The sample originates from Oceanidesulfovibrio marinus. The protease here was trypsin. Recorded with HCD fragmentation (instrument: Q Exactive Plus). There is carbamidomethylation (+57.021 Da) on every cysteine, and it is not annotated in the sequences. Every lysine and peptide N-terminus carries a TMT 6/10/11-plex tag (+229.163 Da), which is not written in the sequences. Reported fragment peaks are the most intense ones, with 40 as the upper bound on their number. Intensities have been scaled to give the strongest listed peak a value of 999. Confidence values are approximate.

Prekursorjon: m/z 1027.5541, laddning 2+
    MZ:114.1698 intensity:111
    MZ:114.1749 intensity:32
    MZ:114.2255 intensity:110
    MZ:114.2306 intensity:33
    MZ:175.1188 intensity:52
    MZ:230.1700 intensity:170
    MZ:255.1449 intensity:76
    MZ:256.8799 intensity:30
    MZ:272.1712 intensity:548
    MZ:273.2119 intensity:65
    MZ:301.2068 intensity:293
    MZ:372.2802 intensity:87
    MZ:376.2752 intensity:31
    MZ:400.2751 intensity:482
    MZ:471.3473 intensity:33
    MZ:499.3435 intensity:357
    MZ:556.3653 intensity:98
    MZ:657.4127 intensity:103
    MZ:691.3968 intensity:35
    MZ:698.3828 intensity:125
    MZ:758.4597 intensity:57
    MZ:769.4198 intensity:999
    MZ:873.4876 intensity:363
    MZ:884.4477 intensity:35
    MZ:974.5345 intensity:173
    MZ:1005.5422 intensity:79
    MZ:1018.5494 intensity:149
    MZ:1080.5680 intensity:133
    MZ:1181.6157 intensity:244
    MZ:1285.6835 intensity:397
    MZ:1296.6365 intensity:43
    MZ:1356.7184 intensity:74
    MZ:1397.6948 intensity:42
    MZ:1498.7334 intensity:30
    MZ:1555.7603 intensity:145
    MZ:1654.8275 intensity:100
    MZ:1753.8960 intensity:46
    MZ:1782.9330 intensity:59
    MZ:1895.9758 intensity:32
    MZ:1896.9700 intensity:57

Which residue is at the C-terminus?
Arginine, R.

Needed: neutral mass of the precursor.
With 1.00728 as the proton mass, (m/z − 1.00728) × 2 = 2053.094 Da.

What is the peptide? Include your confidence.
AVVGTTDTPVDAPSLEPR, high, 99%

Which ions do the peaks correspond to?
175.1188: y1, 230.1700: cleaved tag, 255.1449: y2-NH3, 272.1712: y2, 273.2119: a1, 301.2068: b1, 372.2802: a2, 400.2751: b2, 471.3473: a3, 499.3435: b3, 556.3653: b4, 657.4127: b5, 698.3828: y6, 758.4597: b6, 769.4198: y7, 873.4876: b7, 884.4477: y8, 974.5345: b8, 1018.5494: precursor-H2O(2+), 1080.5680: y10, 1181.6157: y11, 1285.6835: b11, 1296.6365: y12, 1356.7184: b12, 1397.6948: y13, 1498.7334: y14, 1555.7603: y15, 1654.8275: y16, 1753.8960: y17, 1782.9330: b16

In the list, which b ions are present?
b1, b2, b3, b4, b5, b6, b7, b8, b11, b12 and b16.

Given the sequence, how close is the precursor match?
Error +2.0 ppm vs. calculated m/z 1027.5520.

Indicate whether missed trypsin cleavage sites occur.
No missed cleavages.